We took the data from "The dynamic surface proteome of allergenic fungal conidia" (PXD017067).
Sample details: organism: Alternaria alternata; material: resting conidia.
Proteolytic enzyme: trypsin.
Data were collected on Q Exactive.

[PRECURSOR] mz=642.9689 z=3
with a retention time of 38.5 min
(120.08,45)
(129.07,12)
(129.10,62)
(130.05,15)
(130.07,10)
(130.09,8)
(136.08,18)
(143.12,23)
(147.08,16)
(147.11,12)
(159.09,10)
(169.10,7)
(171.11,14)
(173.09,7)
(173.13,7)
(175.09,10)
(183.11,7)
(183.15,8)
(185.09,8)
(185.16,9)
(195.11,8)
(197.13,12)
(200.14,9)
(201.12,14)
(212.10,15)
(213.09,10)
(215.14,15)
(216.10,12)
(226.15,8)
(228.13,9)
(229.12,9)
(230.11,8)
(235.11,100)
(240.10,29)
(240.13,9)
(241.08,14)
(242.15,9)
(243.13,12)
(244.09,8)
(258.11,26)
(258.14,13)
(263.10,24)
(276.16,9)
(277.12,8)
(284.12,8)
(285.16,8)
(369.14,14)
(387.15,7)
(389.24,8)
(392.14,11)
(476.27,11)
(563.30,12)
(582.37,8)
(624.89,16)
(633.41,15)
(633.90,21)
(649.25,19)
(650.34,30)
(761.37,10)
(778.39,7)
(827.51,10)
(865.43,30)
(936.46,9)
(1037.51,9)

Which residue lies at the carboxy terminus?
It is lysine (K).

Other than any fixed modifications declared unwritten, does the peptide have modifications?
No reportable modification.

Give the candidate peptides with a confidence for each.
DFEQEIQTASQSSSLEK (very strong, 99%)

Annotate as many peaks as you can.
120.08 F immonium, 129.10 y(1)-H2O+, 130.09 y(1)-NH3+, 147.11 y(1)+, 235.11 a(2)+, 258.14 y(2)-H2O+, 263.10 b(2)+, 276.16 y(2)+, 369.14 internal-EQE-H2O, 387.15 internal-EQE, 389.24 y(3)+, 392.14 b(3)+, 476.27 y(4)+, 563.30 y(5)+, 649.25 b(5)+, 761.37 y(7)-NH3+, 778.39 y(7)+, 865.43 y(8)+, 936.46 y(9)+, 1037.51 y(10)+

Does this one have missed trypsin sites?
No site was missed.

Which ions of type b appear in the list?
b2, b3 and b5.

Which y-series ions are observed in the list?
y1, y2, y3, y4, y5, y7, y8, y9 and y10.